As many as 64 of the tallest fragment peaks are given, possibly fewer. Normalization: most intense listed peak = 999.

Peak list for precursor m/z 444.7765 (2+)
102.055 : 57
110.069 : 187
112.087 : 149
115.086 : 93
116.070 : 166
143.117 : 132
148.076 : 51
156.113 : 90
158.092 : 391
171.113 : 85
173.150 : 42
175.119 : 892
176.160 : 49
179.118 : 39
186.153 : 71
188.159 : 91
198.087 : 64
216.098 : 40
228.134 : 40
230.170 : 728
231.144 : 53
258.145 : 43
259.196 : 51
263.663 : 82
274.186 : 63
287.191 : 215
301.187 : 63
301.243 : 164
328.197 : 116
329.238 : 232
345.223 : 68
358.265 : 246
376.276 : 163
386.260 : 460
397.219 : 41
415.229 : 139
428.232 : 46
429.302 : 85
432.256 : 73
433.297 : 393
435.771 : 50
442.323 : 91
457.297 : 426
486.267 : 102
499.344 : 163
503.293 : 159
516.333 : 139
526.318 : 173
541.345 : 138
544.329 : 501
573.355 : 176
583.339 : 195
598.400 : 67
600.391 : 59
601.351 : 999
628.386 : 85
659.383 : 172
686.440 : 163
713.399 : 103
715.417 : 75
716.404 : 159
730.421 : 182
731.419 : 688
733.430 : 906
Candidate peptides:
  [+229.1629]-GVASGLR | high, 95%
Chemical formula: C35[13C]4H70N11[15N]O11
Monoisotopic mass: 887.5392 Da
Explained intensity: 56%
Bond coverage: 6 of 6
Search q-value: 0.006
Assignments:
112.087: Imm-R-NH3
143.117: internal VA-CO
158.092: y1-NH3
171.113: internal VA
175.119: y1
198.087: internal ASG-H2O
216.098: internal ASG
230.170: intact tag
258.145: internal VAS
259.196: a1
287.191: b1
328.197: y3-NH3
345.223: y3
358.265: a2
386.260: b2
415.229: y4-NH3
429.302: a3
432.256: y4
435.771: p-H2O 2+
457.297: b3
486.267: y5-NH3
503.293: y5
516.333: a4
526.318: b4-H2O
544.329: b4
573.355: a5
583.339: b5-H2O
601.351: b5

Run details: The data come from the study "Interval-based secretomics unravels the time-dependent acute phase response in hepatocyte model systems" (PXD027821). The sample was sourced from Homo sapiens. Secretomes dried, processed by SP3, digested with trypsin/LysC, TMT-labelled, pooled, high-pH reversed-phase fractionated into 8 fractions; nanoLC C18 50 cm, DDA on Q Exactive Plus or Orbitrap Fusion Lumos. Sample details: material: secretome (cell culture supernatant). Proteins were digested with trypsin.